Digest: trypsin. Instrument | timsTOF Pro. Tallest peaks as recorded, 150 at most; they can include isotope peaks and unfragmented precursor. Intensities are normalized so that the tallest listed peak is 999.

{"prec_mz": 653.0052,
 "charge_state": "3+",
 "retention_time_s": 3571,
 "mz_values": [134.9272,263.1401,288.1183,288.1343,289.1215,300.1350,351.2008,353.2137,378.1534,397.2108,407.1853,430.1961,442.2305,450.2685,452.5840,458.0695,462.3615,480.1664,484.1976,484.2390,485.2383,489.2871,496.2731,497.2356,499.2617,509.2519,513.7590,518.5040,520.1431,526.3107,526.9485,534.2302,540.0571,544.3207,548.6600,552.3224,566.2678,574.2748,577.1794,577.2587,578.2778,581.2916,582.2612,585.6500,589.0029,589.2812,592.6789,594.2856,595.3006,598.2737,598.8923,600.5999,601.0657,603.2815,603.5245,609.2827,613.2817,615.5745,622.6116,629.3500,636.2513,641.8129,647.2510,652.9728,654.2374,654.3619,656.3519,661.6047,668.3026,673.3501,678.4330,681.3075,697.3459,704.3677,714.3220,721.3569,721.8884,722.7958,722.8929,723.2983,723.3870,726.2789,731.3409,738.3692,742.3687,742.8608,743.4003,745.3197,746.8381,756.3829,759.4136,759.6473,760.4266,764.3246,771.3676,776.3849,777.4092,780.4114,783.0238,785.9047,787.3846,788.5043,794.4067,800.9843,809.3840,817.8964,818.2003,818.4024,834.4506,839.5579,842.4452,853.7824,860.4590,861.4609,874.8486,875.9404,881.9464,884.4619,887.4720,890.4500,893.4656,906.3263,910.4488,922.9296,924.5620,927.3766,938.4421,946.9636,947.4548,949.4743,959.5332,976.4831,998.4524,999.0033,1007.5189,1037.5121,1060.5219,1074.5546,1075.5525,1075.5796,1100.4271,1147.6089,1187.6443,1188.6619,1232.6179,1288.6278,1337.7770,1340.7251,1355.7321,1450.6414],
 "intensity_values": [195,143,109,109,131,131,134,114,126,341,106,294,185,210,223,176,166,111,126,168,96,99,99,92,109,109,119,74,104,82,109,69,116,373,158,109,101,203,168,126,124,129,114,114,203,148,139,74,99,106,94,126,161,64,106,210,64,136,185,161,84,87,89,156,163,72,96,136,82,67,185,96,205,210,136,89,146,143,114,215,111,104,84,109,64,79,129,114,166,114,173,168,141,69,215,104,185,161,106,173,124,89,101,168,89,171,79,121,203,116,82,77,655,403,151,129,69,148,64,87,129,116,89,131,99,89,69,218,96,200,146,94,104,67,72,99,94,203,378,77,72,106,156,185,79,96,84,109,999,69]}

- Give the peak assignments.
    544.3207 y4
  759.4136 y6
  860.4590 y7
  959.5332 y8
  1074.5546 y9
  1187.6443 y10
  1355.7321 y12
  721.8884 y13^2+
  785.9047 y14^2+
  288.1183 b3
  526.3107 y4-H2O
  842.4452 y7-H2O
  777.4092 y14-NH3^2+
  884.4619 y16-NH3^2+
  497.2356 b5-H2O
  681.3075 b7-H2O
  496.2731 PALDV internal
  861.4609 y7 isotope

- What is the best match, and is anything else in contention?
  TADVQSPALDVTSQHFLK
Confidence in the match: 99%
Close rivals: none

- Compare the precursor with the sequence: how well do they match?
  The deviation from the calculated m/z of 653.0057 is -0.8 ppm.

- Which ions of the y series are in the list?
  y4, y6, y7, y8, y9, y10, y12, y13 and y14.

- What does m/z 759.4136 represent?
  You are looking at y6 at m/z 759.4136, which corresponds to the last 6 residues (SQHFLK), charge 1+.